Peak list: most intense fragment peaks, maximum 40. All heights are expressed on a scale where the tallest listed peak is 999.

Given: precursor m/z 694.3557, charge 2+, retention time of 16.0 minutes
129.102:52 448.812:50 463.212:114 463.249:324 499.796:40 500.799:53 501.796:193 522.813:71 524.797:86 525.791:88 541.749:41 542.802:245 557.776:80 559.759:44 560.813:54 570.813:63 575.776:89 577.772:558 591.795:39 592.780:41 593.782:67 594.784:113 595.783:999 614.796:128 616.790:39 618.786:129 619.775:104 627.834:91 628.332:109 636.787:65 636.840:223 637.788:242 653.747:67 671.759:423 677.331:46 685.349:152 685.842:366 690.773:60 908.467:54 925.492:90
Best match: VRRGNVAGDSKND
Match probability: 0.90
Close rivals: nothing close
Modified residues: none
Molecular formula: C54H94N22O21
Precursor error: +0.3 ppm
Matched intensity: 23%
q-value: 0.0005
Peak assignments:
- parent-NH3^2+, 685.84
- b9^2+, 463.25
- parent-H2O^2+, 685.35
- y4, 463.21
- b12^2+ M+1, 628.33
- b12^2+, 627.83
- b9, 925.49
- b11^2+, 570.81
- b9-NH3, 908.47

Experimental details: Sample: Homo sapiens. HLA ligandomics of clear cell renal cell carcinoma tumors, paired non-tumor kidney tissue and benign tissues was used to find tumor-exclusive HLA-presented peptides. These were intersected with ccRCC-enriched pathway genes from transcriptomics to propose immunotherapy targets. Sample conditions: material: tumor tissue; clinical group: clear cell renal cell carcinoma; extract: HLA class II peptides (Tü39 and L243 immunoprecipitation). Protease: none. Spectra from LTQ Orbitrap, fragmentation method HCD.